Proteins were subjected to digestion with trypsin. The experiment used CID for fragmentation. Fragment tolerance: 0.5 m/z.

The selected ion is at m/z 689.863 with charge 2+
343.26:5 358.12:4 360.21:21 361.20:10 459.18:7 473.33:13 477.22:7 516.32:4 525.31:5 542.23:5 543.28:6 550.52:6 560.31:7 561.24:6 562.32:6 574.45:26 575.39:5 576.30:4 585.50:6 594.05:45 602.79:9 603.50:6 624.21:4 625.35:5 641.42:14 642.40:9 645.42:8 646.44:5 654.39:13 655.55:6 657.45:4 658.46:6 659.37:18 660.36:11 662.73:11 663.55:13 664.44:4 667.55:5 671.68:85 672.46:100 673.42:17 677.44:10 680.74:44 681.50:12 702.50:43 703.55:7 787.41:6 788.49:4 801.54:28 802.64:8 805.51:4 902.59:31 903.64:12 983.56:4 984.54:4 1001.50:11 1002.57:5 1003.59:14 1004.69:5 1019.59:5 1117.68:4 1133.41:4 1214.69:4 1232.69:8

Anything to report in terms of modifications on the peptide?
No.

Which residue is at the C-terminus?
It is lysine (K).

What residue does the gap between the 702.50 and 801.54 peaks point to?
A residue mass of 99.07, that of valine (V), matches the observed gap of 99.04.

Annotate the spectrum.
y3 +NVK (360.21), y4 +I (473.33), y5 +T (574.45), y6 +Q (702.50), y7 +V (801.54), y8 +T (902.59), y9 +T (1003.59), y10 +N (1117.68), y11++ +S (602.79), b5 (477.22), b7 +TV (677.44), b8 +Q (805.51), b10 +TI (1019.59), b12 +NV (1232.69), y3-NH3 (343.26), y11-H2O++ (594.05), b4-H2O (358.12), b5-H2O (459.18), b6-H2O (560.31), b7-H2O (659.37), b8-H2O (787.41), b10-H2O (1001.50), b12-H2O (1214.69), precursor-H2O++ (680.74), y5 iso1 (575.39), y6 iso1 (703.55), y7 iso1 (802.64), y8 iso1 (903.64), y9 iso1 (1004.69)

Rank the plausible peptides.
SSSNTTVQTINVK
Estimated probability: 0.99

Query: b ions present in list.
b5, b7, b8, b10 and b12.